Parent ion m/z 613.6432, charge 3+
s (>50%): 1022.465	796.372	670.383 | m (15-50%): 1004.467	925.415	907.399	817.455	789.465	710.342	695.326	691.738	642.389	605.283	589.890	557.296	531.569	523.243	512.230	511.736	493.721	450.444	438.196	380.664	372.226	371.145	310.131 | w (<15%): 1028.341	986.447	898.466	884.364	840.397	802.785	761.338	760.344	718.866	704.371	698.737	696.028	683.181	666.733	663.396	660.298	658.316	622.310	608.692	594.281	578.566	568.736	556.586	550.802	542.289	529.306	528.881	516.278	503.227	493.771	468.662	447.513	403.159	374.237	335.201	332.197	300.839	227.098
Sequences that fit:
* KLEWLFPETTANFDK (confidence 99%)
PTMs: none | Elemental formula: C87H127N19O25 | Calculated monoisotopic mass: 1837.9251 Da | Precursor mass error: -9.4 ppm | Matched intensity: 42% | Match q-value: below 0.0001 | Observed mass: 1837.908 Da | Order not shown by the fragments: K1-W4, N12-K15
Ion assignments: 503.227 -> y9-NH3^2 | 511.736 -> y9^2 | 523.243 -> y4 | 529.306 -> a4 | 542.289 -> internal LEWL | 557.296 -> b4 | 594.281 -> y5 | 642.389 -> a5 | 670.383 -> b5 | 695.326 -> y6 | 796.372 -> y7 | 817.455 -> b6 | 907.399 -> y8-H2O | 925.415 -> y8 | 1022.465 -> y9

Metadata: Sample details: organism: Macaca fascicularis; material: sperm. Proteins were digested with trypsin. Instrument | timsTOF Pro.